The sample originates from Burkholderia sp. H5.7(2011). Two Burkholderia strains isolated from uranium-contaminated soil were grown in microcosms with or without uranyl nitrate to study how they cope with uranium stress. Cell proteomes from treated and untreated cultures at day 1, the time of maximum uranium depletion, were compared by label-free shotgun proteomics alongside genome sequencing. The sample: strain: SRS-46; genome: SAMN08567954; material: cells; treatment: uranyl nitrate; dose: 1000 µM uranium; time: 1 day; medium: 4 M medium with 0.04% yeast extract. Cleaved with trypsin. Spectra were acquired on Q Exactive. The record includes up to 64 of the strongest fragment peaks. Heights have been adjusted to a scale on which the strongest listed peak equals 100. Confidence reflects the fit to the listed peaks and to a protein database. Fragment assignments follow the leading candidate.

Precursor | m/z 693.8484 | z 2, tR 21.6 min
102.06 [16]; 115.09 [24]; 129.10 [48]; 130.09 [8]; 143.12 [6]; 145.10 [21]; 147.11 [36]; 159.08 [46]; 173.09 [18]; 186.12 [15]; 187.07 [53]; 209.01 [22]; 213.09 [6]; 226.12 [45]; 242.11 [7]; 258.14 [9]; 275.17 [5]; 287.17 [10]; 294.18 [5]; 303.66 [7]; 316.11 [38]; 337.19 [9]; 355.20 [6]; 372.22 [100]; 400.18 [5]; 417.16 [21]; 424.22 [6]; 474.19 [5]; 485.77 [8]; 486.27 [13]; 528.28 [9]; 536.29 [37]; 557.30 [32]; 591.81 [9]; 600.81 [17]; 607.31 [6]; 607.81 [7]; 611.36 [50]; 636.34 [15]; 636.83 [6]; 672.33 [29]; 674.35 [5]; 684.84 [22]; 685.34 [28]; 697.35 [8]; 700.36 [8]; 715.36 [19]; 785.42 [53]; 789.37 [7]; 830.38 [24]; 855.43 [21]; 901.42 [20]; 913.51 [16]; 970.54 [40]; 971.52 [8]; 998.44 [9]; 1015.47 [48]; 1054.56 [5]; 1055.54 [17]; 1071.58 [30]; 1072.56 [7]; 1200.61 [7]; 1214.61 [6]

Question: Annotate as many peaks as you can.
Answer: 147.11 y1; 275.17 y2; 372.22 y3; 486.27 y4; 557.30 y5; 672.33 y6; 785.42 y7; 913.51 y8; 970.54 y9; 485.77 y9++; 1071.58 y10; 536.29 y10++; 1200.61 y11; 600.81 y11++; 636.34 y12++; 187.07 b2; 316.11 b3; 417.16 b4; 715.36 b7; 830.38 b8; 901.42 b9; 1015.47 b10; 129.10 y1-H2O; 130.09 y1-NH3; 258.14 y2-NH3; 355.20 y3-NH3; 1054.56 y10-NH3; 591.81 y11-H2O++; 697.35 b7-H2O; 998.44 b10-NH3; 159.08 a2; 684.84 precursor-H2O++; 186.12 GK internal; 226.12 PQ internal; 287.17 TGK internal; 102.06 Imm-E; 685.34 precursor-H2O++ 13C

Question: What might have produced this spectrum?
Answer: DAETGKLDANPQK
Probability correct: 99%

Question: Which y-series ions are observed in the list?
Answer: y1, y2, y3, y4, y5, y6, y7, y8, y9, y10, y11 and y12.

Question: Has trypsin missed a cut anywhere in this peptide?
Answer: The number of missed sites is 1: after K6.